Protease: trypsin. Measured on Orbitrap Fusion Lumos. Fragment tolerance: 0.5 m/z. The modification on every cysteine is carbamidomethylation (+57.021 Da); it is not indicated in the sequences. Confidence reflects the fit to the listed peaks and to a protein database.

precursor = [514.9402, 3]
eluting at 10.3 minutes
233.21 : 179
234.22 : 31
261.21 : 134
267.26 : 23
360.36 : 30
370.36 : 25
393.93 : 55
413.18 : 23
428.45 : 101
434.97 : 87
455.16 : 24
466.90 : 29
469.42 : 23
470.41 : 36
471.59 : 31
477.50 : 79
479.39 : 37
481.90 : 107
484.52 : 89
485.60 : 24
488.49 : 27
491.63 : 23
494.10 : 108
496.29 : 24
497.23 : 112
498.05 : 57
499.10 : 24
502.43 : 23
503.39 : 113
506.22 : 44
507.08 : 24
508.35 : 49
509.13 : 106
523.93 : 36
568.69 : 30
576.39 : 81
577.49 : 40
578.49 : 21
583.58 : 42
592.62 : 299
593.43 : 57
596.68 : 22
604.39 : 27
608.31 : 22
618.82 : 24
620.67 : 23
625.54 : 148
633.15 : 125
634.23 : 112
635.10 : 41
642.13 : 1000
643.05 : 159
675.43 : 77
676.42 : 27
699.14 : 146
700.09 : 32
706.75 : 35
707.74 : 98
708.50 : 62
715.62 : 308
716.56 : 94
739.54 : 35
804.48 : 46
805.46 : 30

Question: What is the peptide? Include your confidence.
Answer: LFVHNKEVYHEK
Posterior probability: 0.99

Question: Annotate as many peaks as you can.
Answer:
| m/z | ion |
|---|---|
| 642.13 | y10^2+ |
| 715.62 | y11^2+ |
| 592.62 | y9^2+ |
| 233.21 | a2 |
| 625.54 | b10-18^2+ |
| 699.14 | b11^2+ |
| 261.21 | b2 |
| 497.23 | b4 |
| 509.13 | precursor-18^3+ |
| 428.45 | y10^3+ |
| 484.52 | b8^2+ |
| 434.97 | b7^2+ |
| 576.39 | y4 |
| 675.43 | y5 |
| 804.48 | y6 |
| 577.49 | y4 13C |
| 739.54 | b6 |
| 805.46 | y6 13C |
| 360.36 | b3 |
| 676.42 | y5 13C |
| 413.18 | y3 |

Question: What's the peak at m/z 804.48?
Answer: It is y6 at m/z 804.48: the last 6 residues (EVYHEK), charge 1+.